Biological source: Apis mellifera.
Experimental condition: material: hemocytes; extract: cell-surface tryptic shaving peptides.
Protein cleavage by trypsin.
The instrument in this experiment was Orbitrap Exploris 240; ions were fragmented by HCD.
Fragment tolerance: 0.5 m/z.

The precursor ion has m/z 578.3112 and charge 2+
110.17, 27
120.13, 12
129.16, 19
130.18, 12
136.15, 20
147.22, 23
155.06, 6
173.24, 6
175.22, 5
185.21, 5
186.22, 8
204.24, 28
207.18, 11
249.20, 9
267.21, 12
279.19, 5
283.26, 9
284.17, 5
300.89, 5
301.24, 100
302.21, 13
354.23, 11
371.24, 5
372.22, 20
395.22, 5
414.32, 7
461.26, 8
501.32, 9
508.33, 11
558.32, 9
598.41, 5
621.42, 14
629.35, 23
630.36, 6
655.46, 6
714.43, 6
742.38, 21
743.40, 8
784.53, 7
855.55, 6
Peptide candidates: {"AYHEGALLPGK": "very high"}
Modifications: none | Chemical formula: C53H82N14O15 | Matched intensity: 76% | Cleavages seen: 9 of 10 | Organism: Apis mellifera
Matched peaks:
110.17, 27 imm(H)
120.13, 12 ?
129.16, 19 y(1)-H2O
130.18, 12 ?
136.15, 20 imm(Y)
147.22, 23 y(1)
155.06, 6 ?
173.24, 6 ?
175.22, 5 ?
185.21, 5 ?
186.22, 8 y(2)-H2O
204.24, 28 y(2)
207.18, 11 a(2)
249.20, 9 ?
267.21, 12 ?
279.19, 5 ?
283.26, 9 y(3)-H2O
284.17, 5 ?
300.89, 5 ?
301.24, 100 y(3)
302.21, 13 ?
354.23, 11 b(3)-H2O
371.24, 5 ?
372.22, 20 b(3)
395.22, 5 ?
414.32, 7 y(4)
461.26, 8 y(9)²⁺
501.32, 9 b(4)
508.33, 11 ?
558.32, 9 b(5)
598.41, 5 y(6)
621.42, 14 ?
629.35, 23 b(6)
630.36, 6 b(6) iso1
655.46, 6 y(7)
714.43, 6 a(7)
742.38, 21 b(7)
743.40, 8 b(7) iso1
784.53, 7 y(8)
855.55, 6 b(8)